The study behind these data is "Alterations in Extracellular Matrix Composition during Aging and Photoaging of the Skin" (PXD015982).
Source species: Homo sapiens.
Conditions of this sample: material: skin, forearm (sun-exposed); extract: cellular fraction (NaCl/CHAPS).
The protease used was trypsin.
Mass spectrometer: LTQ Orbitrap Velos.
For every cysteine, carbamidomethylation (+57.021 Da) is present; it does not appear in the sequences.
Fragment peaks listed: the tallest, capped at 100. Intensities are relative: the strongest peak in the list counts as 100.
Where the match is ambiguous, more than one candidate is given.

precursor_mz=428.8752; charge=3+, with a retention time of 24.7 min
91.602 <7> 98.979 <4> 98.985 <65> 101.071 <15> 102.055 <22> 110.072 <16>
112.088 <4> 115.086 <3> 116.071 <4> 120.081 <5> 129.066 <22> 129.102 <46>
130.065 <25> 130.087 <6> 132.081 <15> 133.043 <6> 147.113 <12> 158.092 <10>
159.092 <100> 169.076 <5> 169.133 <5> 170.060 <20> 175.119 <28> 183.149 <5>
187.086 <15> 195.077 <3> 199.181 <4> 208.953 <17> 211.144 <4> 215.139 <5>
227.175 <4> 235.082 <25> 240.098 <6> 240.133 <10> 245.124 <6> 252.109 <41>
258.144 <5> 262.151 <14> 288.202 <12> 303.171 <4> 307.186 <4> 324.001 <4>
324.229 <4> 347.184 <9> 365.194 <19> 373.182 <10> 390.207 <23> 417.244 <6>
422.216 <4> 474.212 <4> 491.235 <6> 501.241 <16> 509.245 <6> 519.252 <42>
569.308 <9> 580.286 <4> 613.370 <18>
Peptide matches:
* NHLGSAWEQSR | 0.99
PTMs: none; Monoisotopic mass: 1283.6007 Da; Mass error: +2.4 ppm; Matched intensity: 54%; Bonds covered: 9 of 10; From protein: Filaggrin (FLG, P20930); Taxon: Homo sapiens; Order taken from the database: N1-H2
What each peak is:
175.119 → y1
262.151 → y2
390.207 → y3
519.252 → y4
252.109 → b2
365.194 → b3
422.216 → b4
509.245 → b5
580.286 → b6
158.092 → y1-NH3
245.124 → y2-NH3
373.182 → y3-NH3
501.241 → y4-H2O
235.082 → b2-NH3
347.184 → b3-H2O
491.235 → b5-H2O
240.133 → LGS-H2O internal
258.144 → LGS internal
101.071 → Q immonium
102.055 → E immonium
110.072 → H immonium
112.088 → R-NH3 immonium
159.092 → W immonium